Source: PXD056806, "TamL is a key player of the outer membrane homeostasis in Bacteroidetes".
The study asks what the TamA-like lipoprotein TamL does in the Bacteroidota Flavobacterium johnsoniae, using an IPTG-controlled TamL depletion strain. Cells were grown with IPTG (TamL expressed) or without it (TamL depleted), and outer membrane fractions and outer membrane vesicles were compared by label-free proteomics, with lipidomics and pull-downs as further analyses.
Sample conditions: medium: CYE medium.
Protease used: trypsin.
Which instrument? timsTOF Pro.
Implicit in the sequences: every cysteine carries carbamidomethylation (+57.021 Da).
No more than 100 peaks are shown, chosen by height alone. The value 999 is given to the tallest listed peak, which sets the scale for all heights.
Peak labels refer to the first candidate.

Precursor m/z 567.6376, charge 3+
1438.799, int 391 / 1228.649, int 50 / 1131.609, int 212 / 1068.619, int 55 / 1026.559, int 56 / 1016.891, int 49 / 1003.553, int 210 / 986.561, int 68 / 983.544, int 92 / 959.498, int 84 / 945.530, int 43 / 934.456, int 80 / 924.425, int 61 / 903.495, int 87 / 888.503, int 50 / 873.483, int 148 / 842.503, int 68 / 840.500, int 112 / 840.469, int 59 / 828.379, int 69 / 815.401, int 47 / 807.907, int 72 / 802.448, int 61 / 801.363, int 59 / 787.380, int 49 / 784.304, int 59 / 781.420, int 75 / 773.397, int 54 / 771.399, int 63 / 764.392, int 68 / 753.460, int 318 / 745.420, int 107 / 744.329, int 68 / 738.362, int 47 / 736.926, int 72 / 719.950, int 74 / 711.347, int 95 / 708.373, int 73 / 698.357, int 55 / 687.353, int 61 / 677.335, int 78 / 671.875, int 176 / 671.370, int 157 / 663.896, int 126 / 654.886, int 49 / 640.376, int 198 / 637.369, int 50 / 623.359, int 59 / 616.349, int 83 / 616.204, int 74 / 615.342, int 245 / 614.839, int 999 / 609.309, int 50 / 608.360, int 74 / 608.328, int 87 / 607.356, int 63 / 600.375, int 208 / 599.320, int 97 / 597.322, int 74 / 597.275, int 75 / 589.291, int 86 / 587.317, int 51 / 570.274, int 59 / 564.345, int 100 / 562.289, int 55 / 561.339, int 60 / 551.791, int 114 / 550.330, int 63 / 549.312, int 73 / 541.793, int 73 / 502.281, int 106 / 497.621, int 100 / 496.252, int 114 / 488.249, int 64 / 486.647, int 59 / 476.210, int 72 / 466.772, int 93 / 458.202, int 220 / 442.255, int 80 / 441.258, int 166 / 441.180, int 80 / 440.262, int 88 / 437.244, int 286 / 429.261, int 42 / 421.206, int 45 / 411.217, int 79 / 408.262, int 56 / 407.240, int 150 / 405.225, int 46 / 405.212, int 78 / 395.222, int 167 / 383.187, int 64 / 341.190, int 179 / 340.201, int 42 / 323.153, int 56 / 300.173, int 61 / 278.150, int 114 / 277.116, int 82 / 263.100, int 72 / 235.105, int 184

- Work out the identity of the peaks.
  235.105 (a2); 263.100 (b2); 341.190 (y3); 407.240 (int IVHG); 440.262 (y4); 476.210 (int PQYS); 502.281 (y9^2+); 599.320 (int PLPQY); 614.839 (y11^2+); 615.342 (y11^2+ M+1); 623.359 (y6-17); 640.376 (y6); 671.370 (y12^2+); 671.875 (y12^2+ M+1); 698.357 (b6); 753.460 (y7); 840.500 (y8); 1003.553 (y9); 1131.609 (y10); 1228.649 (y11); 1438.799 (y13)

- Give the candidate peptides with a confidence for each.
  DFPLPQYSISIVHGK (0.99)

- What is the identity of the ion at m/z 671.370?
  m/z 671.370 is labelled y12^2+, which refers to the last 12 residues (LPQYSISIVHGK), charge 2+.

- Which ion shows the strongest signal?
  At m/z 614.839: y11^2+, corresponding to the last 11 residues (PQYSISIVHGK), charge 2+.

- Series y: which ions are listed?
  y3, y4, y6, y7, y8, y9, y10, y11, y12 and y13.

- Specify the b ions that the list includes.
  b2 and b6.